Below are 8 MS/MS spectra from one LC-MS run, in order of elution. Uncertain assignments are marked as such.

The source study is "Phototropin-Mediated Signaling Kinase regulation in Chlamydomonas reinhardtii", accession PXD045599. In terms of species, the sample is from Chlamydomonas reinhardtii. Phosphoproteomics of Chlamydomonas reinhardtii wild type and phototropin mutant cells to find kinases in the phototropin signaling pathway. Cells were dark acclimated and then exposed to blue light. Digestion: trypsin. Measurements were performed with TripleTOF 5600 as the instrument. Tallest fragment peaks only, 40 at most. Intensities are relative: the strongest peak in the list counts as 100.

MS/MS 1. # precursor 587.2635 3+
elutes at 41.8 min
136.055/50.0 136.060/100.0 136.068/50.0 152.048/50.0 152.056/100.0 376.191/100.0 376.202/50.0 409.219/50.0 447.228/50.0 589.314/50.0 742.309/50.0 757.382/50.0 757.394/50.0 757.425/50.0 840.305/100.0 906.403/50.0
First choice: S(ph)GAGGGSGSAAYPAAAAGSGR
Estimated confidence: 35%
Lower-ranked matches: SGAGGGSGS(ph)AAYPAAAAGSGR (25%); SGAGGGS(ph)GSAAYPAAAAGSGR (25%); SGAGGGSGSAAY(ph)PAAAAGSGR (5%)
The site of the modification is ambiguous.
Source protein: Uncharacterized protein (CHLRE_12g500400v5, A0A2K3D3B3); Residues: 298-318; Observed mass: 1758.769 Da
Matched peaks (top candidate): {"y4+": 376.19, "y5+": 447.23, "y7+": 589.31, "b11-H3PO4+": 742.31, "y9+": 757.39}

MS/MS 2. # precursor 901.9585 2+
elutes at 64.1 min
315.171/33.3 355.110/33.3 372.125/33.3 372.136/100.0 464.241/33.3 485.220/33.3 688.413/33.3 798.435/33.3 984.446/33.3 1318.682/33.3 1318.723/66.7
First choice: M(ox)SHISTGGGASLELLEGK
Estimated confidence: 60%
Lower-ranked matches: none
Observed mass: 1801.902 Da
Matched peaks: {"y3-H2O+": 315.17, "b3+": 372.14, "b4+": 485.22, "y14+": 1318.68}

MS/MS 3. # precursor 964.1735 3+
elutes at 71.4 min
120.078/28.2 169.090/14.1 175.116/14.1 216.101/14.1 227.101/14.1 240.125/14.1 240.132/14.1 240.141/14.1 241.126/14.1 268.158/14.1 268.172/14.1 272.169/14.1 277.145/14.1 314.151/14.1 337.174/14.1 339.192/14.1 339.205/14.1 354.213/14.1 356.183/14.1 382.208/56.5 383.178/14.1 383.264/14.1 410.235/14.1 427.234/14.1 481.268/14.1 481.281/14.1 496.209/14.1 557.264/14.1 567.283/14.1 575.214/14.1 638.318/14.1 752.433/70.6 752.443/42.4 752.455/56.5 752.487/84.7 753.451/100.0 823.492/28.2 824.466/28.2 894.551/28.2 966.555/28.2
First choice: NST(ph)PSRDTAPAAPVPVAAAAAAAPAAAAVPR
Estimated confidence: 25%
Lower-ranked matches: NSTPS(ph)RDTAPAAPVPVAAAAAAAPAAAAVPR (10%); NS(ph)TPSRDTAPAAPVPVAAAAAAAPAAAAVPR (10%); NSTPSRDT(ph)APAAPVPVAAAAAAAPAAAAVPR (10%)
The site of the modification is ambiguous.
Observed mass: 2889.499 Da
Matched peaks (top candidate): {"y1+": 175.12, "y2+": 272.17, "y3-NH3+": 354.21, "y8+": 752.44, "y9+": 823.49}

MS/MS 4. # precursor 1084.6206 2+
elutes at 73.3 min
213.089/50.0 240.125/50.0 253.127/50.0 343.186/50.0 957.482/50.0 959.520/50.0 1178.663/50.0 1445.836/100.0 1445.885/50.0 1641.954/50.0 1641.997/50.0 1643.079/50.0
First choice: DTAPAAPVPVAAAAAAAPAAAAVPR
Estimated confidence: 60%
Lower-ranked matches: none
Observed mass: 2167.227 Da
Matched peaks: {"y14+": 1178.66, "y17+": 1445.84, "y19+": 1641.95}

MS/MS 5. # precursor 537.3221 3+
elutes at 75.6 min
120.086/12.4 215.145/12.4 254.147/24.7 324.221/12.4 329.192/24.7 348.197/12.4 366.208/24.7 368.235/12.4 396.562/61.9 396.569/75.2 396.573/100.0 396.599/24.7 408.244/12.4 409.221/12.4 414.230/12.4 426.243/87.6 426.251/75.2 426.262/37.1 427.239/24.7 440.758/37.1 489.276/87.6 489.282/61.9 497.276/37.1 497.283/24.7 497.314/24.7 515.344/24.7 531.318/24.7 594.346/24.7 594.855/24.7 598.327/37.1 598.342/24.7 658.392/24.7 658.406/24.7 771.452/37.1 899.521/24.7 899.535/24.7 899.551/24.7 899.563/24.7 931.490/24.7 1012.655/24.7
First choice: KPVVSFIAGLTAPPGR
Estimated confidence: 90%
Lower-ranked matches: none
Explained intensity: 20%; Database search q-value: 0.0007; Source protein: Succinate--CoA ligase [ADP-forming] subunit alpha, mitochondrial (CHLRE_03g193850v5, A8IWJ8); Residues: 263-278; Observed mass: 1608.944 Da
Matched peaks: {"y3+": 329.19, "y4-NH3+": 409.22, "y4+": 426.24, "y5+": 497.28, "parent-H2O+++": 531.32, "y6+": 598.33, "b6+": 658.39, "b9+": 899.54}

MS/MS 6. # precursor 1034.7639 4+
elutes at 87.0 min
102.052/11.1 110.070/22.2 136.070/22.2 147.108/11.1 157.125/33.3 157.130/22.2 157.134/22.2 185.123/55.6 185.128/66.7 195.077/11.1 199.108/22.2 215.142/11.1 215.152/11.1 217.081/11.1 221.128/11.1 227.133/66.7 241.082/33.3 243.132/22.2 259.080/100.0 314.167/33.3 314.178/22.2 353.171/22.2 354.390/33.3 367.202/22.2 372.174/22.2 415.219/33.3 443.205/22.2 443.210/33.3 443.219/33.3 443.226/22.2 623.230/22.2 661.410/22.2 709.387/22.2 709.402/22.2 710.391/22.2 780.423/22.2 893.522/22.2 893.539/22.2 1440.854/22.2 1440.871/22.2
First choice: ALEEIGAGDQGHM(ox)FGYATDETPELM(ox)PLTHVLATQLGYK
Estimated confidence: 60%
Lower-ranked matches: none
Observed mass: 4135.026 Da
Matched peaks: {"Imm-H": 110.07, "a2+": 157.13, "b2+": 185.13, "b3+": 314.17, "y3+": 367.20, "int. LEE": 372.17, "a4+": 415.22, "b4+": 443.21, "y6+": 709.39, "y7+": 780.42, "y8+": 893.52}

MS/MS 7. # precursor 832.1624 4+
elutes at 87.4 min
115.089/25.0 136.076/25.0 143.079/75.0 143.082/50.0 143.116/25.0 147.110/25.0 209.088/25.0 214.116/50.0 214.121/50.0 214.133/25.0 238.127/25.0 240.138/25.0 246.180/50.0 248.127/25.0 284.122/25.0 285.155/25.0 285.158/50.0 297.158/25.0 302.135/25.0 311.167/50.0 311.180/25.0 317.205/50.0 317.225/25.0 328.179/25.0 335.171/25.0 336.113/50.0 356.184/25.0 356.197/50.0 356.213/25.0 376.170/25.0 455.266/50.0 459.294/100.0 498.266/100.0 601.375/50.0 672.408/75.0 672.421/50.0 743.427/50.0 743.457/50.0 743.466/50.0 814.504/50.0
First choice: AAAAAVAAGGAAAAAITHVS(ph)DAGFAEGAFRADFLR
Estimated confidence: 35%
Lower-ranked matches: AAAAAVAAGGAAAAAIT(ph)HVSDAGFAEGAFRADFLR (25%)
The site of the modification is ambiguous.
Observed mass: 3324.620 Da
Matched peaks (top candidate): {"b2+": 143.08, "b3+": 214.12, "b4+": 285.16, "y5++": 311.17, "b5+": 356.20, "b6+": 455.27, "y8++": 498.27}

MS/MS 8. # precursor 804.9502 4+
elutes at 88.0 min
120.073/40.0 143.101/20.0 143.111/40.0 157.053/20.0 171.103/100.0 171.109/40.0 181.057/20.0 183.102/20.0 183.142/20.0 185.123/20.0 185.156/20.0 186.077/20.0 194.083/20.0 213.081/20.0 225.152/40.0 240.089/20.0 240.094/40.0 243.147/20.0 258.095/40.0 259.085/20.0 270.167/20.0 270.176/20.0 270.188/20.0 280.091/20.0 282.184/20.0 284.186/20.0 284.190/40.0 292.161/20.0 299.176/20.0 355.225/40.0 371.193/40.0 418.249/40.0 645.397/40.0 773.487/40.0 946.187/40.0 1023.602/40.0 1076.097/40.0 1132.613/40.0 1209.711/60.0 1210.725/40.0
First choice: VAVLANEQELSVEERNLLSVSYKNLVGSR
Estimated confidence: 60%
Lower-ranked matches: none
Observed mass: 3215.772 Da
Matched peaks: {"b3+": 270.18, "y4+": 418.25, "b21-NH3++": 1132.61}